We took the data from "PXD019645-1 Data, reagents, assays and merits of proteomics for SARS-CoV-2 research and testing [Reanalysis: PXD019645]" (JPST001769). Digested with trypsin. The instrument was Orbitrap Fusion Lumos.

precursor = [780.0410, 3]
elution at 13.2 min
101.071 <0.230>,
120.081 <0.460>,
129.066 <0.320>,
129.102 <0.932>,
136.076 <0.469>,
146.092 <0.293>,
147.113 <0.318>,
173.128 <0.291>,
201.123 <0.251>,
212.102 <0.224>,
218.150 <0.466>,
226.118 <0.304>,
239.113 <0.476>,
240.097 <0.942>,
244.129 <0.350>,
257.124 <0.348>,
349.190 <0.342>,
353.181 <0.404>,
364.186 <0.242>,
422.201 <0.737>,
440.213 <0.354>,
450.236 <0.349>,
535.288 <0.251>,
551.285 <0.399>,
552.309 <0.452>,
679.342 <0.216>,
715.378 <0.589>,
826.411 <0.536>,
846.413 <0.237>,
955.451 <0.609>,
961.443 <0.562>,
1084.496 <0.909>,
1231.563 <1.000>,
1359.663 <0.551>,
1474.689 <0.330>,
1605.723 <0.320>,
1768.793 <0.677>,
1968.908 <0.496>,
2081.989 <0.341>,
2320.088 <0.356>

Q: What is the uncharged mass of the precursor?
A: Using (m/z − 1.00728) × 3, the mass is 2337.101 Da.

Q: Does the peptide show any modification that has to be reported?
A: No modification to report.

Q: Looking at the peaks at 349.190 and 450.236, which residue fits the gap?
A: The spacing of 101.046 matches threonine (T), whose residue mass is 101.048.

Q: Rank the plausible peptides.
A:
#1 QQLSLYMDKFEEFQTTMAK (0.99)

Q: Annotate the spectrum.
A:
| m/z | ion |
|---|---|
| 101.071 | a1 |
| 120.081 | imm. F |
| 129.102 | y1-H2O |
| 136.076 | imm. Y |
| 147.113 | y1 |
| 201.123 | y2-NH3 |
| 218.150 | y2 |
| 239.113 | b2-H2O |
| 240.097 | b2-NH3 |
| 244.129 | internal-DK |
| 257.124 | b2 |
| 349.190 | y3 |
| 353.181 | b3-NH3 |
| 364.186 | internal-SLY |
| 440.213 | b4-NH3 |
| 450.236 | y4 |
| 551.285 | y5 |
| 552.309 | b5-H2O |
| 679.342 | y6 |
| 715.378 | b6-H2O |
| 826.411 | y7 |
| 846.413 | b7-H2O |
| 955.451 | y8 |
| 961.443 | b8-H2O |
| 1084.496 | y9 |
| 1231.563 | y10 |
| 1359.663 | y11 |
| 1474.689 | y12 |
| 1605.723 | y13 |
| 1768.793 | y14 |
| 1968.908 | y16 |
| 2081.989 | y17 |